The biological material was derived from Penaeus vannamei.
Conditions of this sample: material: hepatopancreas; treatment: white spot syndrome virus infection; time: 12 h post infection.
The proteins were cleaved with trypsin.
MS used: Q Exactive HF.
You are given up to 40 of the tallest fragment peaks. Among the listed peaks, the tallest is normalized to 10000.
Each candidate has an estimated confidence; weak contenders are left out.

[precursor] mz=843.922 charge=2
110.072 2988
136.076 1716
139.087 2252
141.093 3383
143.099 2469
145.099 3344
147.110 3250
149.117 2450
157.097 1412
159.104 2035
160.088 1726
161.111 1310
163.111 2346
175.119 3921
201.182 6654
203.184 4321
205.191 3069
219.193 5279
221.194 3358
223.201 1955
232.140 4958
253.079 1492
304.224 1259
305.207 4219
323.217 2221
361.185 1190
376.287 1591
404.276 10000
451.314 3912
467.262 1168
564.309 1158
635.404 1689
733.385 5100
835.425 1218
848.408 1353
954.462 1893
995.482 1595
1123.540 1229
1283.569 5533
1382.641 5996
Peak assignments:
y1 +R: 175.119
y2 +G: 232.140
y3 +E: 361.185
y7: 733.385
y8 +D: 848.408
y9 +F: 995.482
y10 +Q: 1123.540
y11 +C[Carbamidomethyl]: 1283.569
b1 +[iTRAQ8plex]-V: 404.276
b2 +C[Carbamidomethyl]: 564.309
b5 +QFD: 954.462
a1: 376.287
Best hit: [iTRAQ8plex]-VC[Carbamidomethyl]QFDTTAVEGR - high, 99%
PTMs: an iTRAQ 8-plex tag on the N-terminus and carbamidomethylation on C2; Chemical formula: C64[13C]7H115N20[15N]O24S; Intensity explained: 33%; Protein's organism: Penaeus vannamei; Precursor neutral mass: 1685.829 Da; Peptide ends: one end was not made by the enzyme; Order not shown by the fragments: T6-V9